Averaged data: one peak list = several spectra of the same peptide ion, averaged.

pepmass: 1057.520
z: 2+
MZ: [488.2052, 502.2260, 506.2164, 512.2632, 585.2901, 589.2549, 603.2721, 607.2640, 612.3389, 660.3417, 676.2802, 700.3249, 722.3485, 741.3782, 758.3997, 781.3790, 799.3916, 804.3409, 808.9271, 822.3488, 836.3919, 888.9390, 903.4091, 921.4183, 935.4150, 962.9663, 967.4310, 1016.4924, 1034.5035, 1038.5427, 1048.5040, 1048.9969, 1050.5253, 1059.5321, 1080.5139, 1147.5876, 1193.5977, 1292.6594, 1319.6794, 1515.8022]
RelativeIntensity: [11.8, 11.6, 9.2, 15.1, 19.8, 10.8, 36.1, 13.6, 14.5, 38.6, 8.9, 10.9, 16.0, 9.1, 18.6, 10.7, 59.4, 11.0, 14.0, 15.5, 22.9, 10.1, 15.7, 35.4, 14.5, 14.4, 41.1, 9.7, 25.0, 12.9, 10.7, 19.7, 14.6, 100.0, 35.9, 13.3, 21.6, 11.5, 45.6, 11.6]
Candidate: EAASFTSQVIIMNHPGQIGN - firm, 99%
Modified residues: none | Chemical formula: C91H144N26O30S | Theoretical neutral mass: 2113.0262 Da | Share of listed intensity explained: 47% | Backbone bonds with an ion: 10 of 19 | Stretches of unproven order: E1-F5, S7-Q8, P15-I18, G19-N20
Explained peaks: b5-H2O = 488.21, b5 = 506.22, y6 = 585.29, b6-H2O = 589.25, b6 = 607.26, b7-H2O = 676.28, y7 = 722.35, b8-H2O = 804.34, b8 = 822.35, y8 = 836.39, b9-H2O = 903.41, b9 = 921.42, b18^2 = 962.97, y9 = 967.43, b10-H2O = 1016.49, b10 = 1034.50, parent-H2O^2 = 1048.50, parent-NH3^2 = 1049.00, y10 = 1080.51, b11 = 1147.59, y11 = 1193.60, y12 = 1292.66

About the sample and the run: The sample comes from Zea mays. Frag. method: CID.